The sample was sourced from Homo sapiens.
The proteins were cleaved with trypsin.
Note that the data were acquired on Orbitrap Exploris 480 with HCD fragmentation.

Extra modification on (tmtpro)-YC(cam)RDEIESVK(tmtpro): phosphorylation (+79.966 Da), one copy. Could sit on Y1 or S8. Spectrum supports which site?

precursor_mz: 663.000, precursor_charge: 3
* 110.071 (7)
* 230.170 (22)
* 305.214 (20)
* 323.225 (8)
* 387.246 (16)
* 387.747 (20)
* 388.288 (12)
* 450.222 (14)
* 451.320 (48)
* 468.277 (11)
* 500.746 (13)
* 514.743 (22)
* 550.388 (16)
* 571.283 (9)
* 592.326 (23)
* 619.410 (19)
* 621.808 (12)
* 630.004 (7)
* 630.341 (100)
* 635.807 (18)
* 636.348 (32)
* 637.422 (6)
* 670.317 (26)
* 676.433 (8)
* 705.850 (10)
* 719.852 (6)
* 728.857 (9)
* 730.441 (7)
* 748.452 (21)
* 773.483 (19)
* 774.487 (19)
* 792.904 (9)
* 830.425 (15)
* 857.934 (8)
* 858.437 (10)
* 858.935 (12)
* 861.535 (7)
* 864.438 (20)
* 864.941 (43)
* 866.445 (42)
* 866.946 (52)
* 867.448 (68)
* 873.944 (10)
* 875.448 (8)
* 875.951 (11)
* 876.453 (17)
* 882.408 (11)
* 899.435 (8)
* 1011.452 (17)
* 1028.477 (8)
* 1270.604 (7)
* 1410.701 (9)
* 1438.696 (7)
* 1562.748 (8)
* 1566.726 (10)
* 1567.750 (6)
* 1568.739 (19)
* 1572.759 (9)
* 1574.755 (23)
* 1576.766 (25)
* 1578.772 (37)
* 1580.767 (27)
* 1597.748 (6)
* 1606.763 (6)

The modification resides on S8; written in full, (tmtpro)-YC(cam)RDEIES(ph)VK(tmtpro). It is S8, and not Y1, that fits b4^2 at 450.222, b5^2 at 514.743 and b7^2 at 635.807.

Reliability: confident, 99%
Identified fragments:
* 305.21 = cleaved tag
* 450.22 = b4^2
* 451.32 = y1
* 468.28 = b1
* 514.74 = b5^2
* 550.39 = y2
* 571.28 = b6^2
* 619.41 = y3-H3PO4
* 630.34 = precursor-H3PO4^3
* 635.81 = b7^2
* 670.32 = b8-H3PO4^2
* 719.85 = b9-H3PO4^2
* 748.45 = y4-H3PO4
* 861.54 = y5-H3PO4
* 882.41 = b4-NH3
* 899.44 = b4
* 1011.45 = b5-NH3
* 1028.48 = b5
* 1270.60 = b7
* 1438.70 = b9-H3PO4